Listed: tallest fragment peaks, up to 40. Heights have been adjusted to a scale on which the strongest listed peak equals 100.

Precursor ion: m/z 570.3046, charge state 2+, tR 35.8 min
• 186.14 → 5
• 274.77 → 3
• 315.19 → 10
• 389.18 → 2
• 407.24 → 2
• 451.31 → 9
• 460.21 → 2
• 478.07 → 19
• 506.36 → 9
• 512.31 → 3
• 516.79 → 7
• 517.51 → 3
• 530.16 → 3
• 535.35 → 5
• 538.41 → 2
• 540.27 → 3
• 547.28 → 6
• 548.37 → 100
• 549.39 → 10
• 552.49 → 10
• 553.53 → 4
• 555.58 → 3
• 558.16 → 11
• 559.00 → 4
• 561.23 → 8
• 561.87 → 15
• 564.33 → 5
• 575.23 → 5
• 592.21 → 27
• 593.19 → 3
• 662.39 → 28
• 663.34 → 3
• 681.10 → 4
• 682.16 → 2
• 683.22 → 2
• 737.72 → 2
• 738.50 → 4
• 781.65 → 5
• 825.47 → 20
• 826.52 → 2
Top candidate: NAEYNPK(tmtpro)
ID confidence: near certain
Also possible: none
Mods: a TMTpro tag on K7; Error: +0.3 ppm; Bond coverage: 5 of 6; Precursor neutral mass: 1138.595 Da
Fragment assignments:
186.14  b2+
315.19  b3+
451.31  y1+
460.21  b4-H2O+
478.07  b4+ or y5++
548.37  y2+
549.39  y2+ isotope
575.23  b5-NH3+
592.21  b5+
593.19  b5+ isotope
662.39  y3+
663.34  y3+ isotope
825.47  y4+
826.52  y4+ isotope

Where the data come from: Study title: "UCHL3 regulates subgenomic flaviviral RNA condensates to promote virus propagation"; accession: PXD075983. Species of origin: Homo sapiens. Conditions of this sample: strain: HEK293; material: streptavidin pulldown of cell lysate; extract: biotinylated proteins (BASU proximity labelling, streptavidin enrichment); mixed conditions: ZIKV sfRNA-BoxB or control RNA motif, Zika virus or mock infection. Peptides were generated by digestion with trypsin. Data were collected with CID fragmentation on Q Exactive HF. Fragment m/z values are accurate only to about 0.5.